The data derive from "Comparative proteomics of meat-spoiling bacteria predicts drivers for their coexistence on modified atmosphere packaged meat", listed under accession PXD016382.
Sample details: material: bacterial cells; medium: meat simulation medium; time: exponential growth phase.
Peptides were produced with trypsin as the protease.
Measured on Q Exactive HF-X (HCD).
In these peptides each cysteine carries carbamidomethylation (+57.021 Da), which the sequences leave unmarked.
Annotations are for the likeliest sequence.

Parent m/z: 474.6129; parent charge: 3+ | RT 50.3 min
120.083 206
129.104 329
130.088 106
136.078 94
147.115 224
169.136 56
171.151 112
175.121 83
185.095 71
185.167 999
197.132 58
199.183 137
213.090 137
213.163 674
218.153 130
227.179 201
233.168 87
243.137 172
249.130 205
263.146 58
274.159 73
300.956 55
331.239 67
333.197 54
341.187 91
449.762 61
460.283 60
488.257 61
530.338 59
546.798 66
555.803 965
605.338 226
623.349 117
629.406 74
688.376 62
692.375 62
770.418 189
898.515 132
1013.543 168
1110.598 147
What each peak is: y1 +K = 147.115, y2 +A = 218.153, y3 +L = 331.239, y4 +E = 460.283, y5 +Y = 623.349, y6 +F = 770.418, y7 +K = 898.515, y7++ = 449.762, y8 +D = 1013.543, y9 +P = 1110.598, y9++ = 555.803, y10++ +V = 605.338, b2 +LV = 213.163, y1-H2O = 129.104, y1-NH3 = 130.088, y9-H2O++ = 546.798, a2 = 185.167, VP-CO internal = 169.136, PD-CO internal = 185.095, VP internal = 197.132, PD internal = 213.090, EL internal = 243.137, PDK internal = 341.187, PDKF internal = 488.257, Imm-F = 120.083, Imm-Y = 136.078
Suggested sequence: LVVPDKFYELAK (0.99)
Mods: none | Precursor error: +14.2 ppm | Intensity explained: 81% | Precursor neutral mass: 1420.817 Da | Cleavage: one end was not made by the enzyme | Order not shown by the fragments: L1-V2